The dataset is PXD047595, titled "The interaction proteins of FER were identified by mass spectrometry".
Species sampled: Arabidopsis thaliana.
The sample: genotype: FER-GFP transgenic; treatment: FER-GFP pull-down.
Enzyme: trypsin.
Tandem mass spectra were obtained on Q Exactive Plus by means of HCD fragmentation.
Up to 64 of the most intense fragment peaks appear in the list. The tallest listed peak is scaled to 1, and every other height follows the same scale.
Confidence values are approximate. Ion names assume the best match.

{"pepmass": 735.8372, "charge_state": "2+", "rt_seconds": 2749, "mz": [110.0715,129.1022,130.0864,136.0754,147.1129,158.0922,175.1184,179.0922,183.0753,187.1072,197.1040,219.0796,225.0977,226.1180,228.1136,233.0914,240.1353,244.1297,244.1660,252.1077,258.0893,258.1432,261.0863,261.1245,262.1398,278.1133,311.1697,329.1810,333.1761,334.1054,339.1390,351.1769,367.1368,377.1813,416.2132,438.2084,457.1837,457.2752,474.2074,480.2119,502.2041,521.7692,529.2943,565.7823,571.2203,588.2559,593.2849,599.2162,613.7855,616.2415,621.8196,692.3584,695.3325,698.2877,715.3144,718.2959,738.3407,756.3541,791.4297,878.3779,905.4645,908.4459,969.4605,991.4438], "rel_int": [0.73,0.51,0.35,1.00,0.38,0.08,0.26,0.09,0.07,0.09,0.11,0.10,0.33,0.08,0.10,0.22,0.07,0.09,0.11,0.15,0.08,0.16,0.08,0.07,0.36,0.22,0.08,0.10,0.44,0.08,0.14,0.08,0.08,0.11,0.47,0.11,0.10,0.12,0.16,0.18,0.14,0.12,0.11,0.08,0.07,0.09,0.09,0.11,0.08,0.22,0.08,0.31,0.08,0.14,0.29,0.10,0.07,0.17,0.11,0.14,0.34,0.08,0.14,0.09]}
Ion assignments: 147.1129 is y1 +K, 262.1398 is y2 +D, 333.1761 is y3 +A, 480.2119 is y4 +M(+15.99), 756.3541 is y6 +YI, 969.4605 is y8 +NV, 278.1133 is b2 +YN, 502.2041 is b4 +SH, 616.2415 is b5 +N, 715.3144 is b6 +V, 878.3779 is b7 +Y, 129.1022 is y1-H2O, 130.0864 is y1-NH3, 244.1297 is y2-H2O, 416.2132 is y4-CH4SO, 529.2943 is y5-CH4SO, 692.3584 is y6-CH4SO, 738.3407 is y6-H2O, 791.4297 is y7-CH4SO, 905.4645 is y8-CH4SO, 261.0863 is b2-NH3, 599.2162 is b5-NH3, 698.2877 is b6-NH3, 474.2074 is a4, 197.1040 is internal SH-CO, 219.0796 is internal M(+15.99)A, 225.0977 is internal SH, 252.1077 is internal HN, 261.1245 is internal IM(+15.99), 334.1054 is internal M(+15.99)AD, 339.1390 is internal NSH, 351.1769 is internal HNV, 377.1813 is internal NVY, 438.2084 is internal SHNV, 110.0715 is immonium H, 136.0754 is immonium Y
Putative peptide: YNSHNVYIM(+15.99)ADK
Conf.: 0.99
Calculated mass: 1469.6609 Da
Error: -0.7 ppm
Share of listed intensity explained: 75%
Cleavages seen: 9 of 11
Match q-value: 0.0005
Protein's organism: Aequorea victoria
Measured neutral mass: 1469.660 Da
Specificity: one end was not made by the enzyme